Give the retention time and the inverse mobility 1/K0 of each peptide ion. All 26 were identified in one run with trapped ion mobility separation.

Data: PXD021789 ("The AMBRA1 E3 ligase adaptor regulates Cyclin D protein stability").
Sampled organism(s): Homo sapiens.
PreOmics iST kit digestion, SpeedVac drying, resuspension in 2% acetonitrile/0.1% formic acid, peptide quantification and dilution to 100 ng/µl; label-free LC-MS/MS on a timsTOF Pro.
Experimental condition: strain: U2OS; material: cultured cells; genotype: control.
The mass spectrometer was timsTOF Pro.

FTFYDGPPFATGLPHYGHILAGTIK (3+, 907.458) RT 30.4 min; 1/K0 = 1.047
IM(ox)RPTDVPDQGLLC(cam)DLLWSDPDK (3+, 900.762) RT 31.3 min; 1/K0 = 0.981
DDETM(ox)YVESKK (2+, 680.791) RT 5.7 min; 1/K0 = 0.975
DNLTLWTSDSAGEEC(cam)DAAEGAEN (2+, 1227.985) RT 22.5 min; 1/K0 = 1.256
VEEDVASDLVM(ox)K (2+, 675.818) RT 14.9 min; 1/K0 = 0.966
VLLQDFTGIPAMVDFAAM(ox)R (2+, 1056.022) RT 36.4 min; 1/K0 = 1.219
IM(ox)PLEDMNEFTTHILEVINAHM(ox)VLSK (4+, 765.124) RT 39.6 min; 1/K0 = 0.994
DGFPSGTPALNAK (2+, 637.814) RT 16.1 min; 1/K0 = 0.933
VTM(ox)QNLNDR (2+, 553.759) RT 1.1 min; 1/K0 = 0.868
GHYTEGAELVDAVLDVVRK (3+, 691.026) RT 31.3 min; 1/K0 = 0.985
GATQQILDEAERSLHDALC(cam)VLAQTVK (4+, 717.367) RT 44.4 min; 1/K0 = 0.894
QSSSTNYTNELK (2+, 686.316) RT 8.8 min; 1/K0 = 0.981
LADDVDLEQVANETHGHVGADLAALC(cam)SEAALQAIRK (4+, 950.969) RT 29.4 min; 1/K0 = 1.145
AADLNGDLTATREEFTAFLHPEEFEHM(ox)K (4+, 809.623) RT 29.7 min; 1/K0 = 1.027
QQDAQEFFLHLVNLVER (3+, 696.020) RT 37.9 min; 1/K0 = 0.940
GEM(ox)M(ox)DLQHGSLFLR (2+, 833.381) RT 17.5 min; 1/K0 = 1.090
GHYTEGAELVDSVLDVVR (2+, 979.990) RT 30.3 min; 1/K0 = 1.179
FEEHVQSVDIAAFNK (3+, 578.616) RT 19.4 min; 1/K0 = 0.877
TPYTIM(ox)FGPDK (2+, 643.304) RT 18.5 min; 1/K0 = 0.957
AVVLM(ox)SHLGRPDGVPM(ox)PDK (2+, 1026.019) RT 18.0 min; 1/K0 = 1.232
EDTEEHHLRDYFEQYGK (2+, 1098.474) RT 17.2 min; 1/K0 = 1.214
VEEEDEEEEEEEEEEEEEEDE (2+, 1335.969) RT 10.3 min; 1/K0 = 1.241
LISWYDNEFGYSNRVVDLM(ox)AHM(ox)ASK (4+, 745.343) RT 24.6 min; 1/K0 = 0.971
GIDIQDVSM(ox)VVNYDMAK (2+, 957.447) RT 27.2 min; 1/K0 = 1.150
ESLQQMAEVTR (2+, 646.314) RT 16.1 min; 1/K0 = 0.942
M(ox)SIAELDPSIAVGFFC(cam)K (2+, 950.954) RT 32.1 min; 1/K0 = 1.153